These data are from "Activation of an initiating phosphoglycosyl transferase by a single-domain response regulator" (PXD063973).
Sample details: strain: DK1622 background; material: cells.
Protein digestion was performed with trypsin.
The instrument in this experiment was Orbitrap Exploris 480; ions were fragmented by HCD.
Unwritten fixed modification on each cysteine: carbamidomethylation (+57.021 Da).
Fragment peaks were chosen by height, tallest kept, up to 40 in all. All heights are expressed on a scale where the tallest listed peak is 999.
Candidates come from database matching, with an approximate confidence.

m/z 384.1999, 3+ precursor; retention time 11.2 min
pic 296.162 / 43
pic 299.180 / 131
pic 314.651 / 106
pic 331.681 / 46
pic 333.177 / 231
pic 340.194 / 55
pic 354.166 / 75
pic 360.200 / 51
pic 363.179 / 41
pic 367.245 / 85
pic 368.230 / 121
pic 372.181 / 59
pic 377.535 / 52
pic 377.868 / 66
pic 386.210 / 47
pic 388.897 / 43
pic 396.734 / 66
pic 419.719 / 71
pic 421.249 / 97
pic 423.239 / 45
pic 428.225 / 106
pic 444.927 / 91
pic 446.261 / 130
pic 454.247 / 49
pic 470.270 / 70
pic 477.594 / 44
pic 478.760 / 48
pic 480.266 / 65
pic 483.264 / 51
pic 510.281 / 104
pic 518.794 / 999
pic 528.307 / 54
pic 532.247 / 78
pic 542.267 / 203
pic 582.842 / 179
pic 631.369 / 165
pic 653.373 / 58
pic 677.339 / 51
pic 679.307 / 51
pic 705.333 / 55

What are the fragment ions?
y(3) 333.177, y(4) 446.261, b(3) 299.180, b(4) 428.225, b(5) 542.267, b(6) 705.333, y(5)-18(2+) 296.162, a(6) 677.339

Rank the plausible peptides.
RAAENYLGEK
Estimated probability: 99%

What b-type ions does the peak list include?
b3, b4, b5 and b6.

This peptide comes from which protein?
Chaperone protein DnaK (dnaK, A0AAE6KSK2), residues 123 to 132.

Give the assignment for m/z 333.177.
m/z 333.177, ion y(3), the last 3 residues (GEK), charge 1+.

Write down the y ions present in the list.
y3 and y4.